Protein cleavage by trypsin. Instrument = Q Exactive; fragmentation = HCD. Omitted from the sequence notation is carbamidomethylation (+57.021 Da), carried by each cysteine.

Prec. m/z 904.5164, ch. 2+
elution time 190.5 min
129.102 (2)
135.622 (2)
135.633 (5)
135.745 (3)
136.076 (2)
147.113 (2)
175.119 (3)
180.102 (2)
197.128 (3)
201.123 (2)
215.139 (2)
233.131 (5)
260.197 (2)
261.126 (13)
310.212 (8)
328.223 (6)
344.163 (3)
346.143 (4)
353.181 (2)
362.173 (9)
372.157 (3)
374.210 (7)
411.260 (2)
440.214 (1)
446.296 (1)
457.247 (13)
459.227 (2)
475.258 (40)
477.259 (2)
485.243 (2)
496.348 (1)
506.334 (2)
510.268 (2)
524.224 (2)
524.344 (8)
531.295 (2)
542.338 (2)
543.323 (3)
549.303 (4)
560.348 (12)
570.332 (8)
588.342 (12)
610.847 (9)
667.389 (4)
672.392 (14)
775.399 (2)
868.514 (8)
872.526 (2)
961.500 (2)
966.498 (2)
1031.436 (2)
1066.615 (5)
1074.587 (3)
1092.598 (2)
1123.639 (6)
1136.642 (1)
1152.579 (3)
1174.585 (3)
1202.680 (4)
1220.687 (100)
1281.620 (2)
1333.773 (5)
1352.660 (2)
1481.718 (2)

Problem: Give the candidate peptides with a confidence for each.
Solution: LTLM(+15.99)IPGPTPVPESVLK (0.99)

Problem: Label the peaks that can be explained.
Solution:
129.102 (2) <y1-H2O>
135.622 (2) <?>
135.633 (5) <?>
135.745 (3) <?>
136.076 (2) <?>
147.113 (2) <y1>
175.119 (3) <?>
180.102 (2) <?>
197.128 (3) <b2-H2O>
201.123 (2) <?>
215.139 (2) <b2>
233.131 (5) <internal LM(+15.99)-CO>
260.197 (2) <y2>
261.126 (13) <internal LM(+15.99)>
310.212 (8) <b3-H2O>
328.223 (6) <b3>
344.163 (3) <internal TLM(+15.99)-H2O>
346.143 (4) <?>
353.181 (2) <internal PGPT>
362.173 (9) <internal TLM(+15.99)>
372.157 (3) <?>
374.210 (7) <internal LM(+15.99)I>
411.260 (2) <b4-CH4SO>
440.214 (1) <?>
446.296 (1) <y4>
457.247 (13) <b4-H2O>
459.227 (2) <?>
475.258 (40) <b4>
477.259 (2) <?>
485.243 (2) <?>
496.348 (1) <?>
506.334 (2) <?>
510.268 (2) <?>
524.224 (2) <?>
524.344 (8) <b5-CH4SO>
531.295 (2) <?>
542.338 (2) <?>
543.323 (3) <?>
549.303 (4) <internal PGPTPV>
560.348 (12) <a5>
570.332 (8) <b5-H2O>
588.342 (12) <b5>
610.847 (9) <y12(2+)>
667.389 (4) <y13(2+)>
672.392 (14) <y6>
775.399 (2) <?>
868.514 (8) <y8>
872.526 (2) <?>
961.500 (2) <?>
966.498 (2) <?>
1031.436 (2) <?>
1066.615 (5) <y10>
1074.587 (3) <?>
1092.598 (2) <?>
1123.639 (6) <y11>
1136.642 (1) <b11>
1152.579 (3) <?>
1174.585 (3) <?>
1202.680 (4) <y12-H2O>
1220.687 (100) <y12>
1281.620 (2) <?>
1333.773 (5) <y13>
1352.660 (2) <?>
1481.718 (2) <?>

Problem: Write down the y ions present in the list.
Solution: y1, y2, y4, y6, y8, y10, y11, y12 and y13.